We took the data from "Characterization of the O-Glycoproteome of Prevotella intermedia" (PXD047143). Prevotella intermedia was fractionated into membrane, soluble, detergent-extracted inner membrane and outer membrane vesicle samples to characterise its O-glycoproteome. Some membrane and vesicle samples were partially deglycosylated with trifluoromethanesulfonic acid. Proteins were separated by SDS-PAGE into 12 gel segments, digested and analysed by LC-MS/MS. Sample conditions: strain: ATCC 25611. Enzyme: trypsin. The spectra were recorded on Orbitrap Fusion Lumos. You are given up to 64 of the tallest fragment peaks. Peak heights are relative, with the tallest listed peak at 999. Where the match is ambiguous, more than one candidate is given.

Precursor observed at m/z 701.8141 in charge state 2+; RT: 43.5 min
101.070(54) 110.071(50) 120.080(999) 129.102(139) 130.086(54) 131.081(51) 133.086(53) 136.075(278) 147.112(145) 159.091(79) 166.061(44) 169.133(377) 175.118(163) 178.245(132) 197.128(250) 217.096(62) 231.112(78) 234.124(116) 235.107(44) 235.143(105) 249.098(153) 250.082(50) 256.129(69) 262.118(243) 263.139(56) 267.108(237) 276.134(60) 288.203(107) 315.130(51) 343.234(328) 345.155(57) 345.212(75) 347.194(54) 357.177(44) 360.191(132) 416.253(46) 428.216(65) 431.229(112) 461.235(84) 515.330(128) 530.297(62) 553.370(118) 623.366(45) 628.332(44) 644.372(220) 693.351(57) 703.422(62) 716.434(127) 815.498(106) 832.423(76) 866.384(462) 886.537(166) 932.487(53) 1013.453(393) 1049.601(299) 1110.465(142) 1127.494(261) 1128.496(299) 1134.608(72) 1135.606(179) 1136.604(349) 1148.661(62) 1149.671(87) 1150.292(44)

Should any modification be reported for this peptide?
Yes, the peptide has cysteinylation on C6.

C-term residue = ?
R = arginine.

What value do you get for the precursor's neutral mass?
Neutral mass = 2 × (m/z − 1.00728) = 1401.614 Da.

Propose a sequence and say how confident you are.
{"GAFNFC(+119.00)ENLLR": "90%"}

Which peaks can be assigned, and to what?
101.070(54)[a2] 110.071(50)[?] 120.080(999)[imm(F)] 129.102(139)[?] 130.086(54)[?] 131.081(51)[?] 133.086(53)[?] 136.075(278)[?] 147.112(145)[?] 159.091(79)[?] 166.061(44)[?] 169.133(377)[?] 175.118(163)[y1] 178.245(132)[?] 197.128(250)[?] 217.096(62)[?] 231.112(78)[?] 234.124(116)[?] 235.107(44)[?] 235.143(105)[?] 249.098(153)[?] 250.082(50)[?] 256.129(69)[?] 262.118(243)[?] 263.139(56)[?] 267.108(237)[?] 276.134(60)[b3] 288.203(107)[y2] 315.130(51)[?] 343.234(328)[?] 345.155(57)[?] 345.212(75)[?] 347.194(54)[?] 357.177(44)[int(ENL)] 360.191(132)[?] 416.253(46)[?] 428.216(65)[?] 431.229(112)[?] 461.235(84)[?] 515.330(128)[y4] 530.297(62)[?] 553.370(118)[?] 623.366(45)[?] 628.332(44)[?] 644.372(220)[y5] 693.351(57)[?] 703.422(62)[?] 716.434(127)[?] 815.498(106)[?] 832.423(76)[?] 866.384(462)[y6] 886.537(166)[?] 932.487(53)[?] 1013.453(393)[y7] 1049.601(299)[?] 1110.465(142)[y8-NH3] 1127.494(261)[y8] 1128.496(299)[y8 iso1] 1134.608(72)[?] 1135.606(179)[?] 1136.604(349)[?] 1148.661(62)[?] 1149.671(87)[?] 1150.292(44)[?]

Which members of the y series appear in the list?
y1, y2, y4, y5, y6, y7 and y8.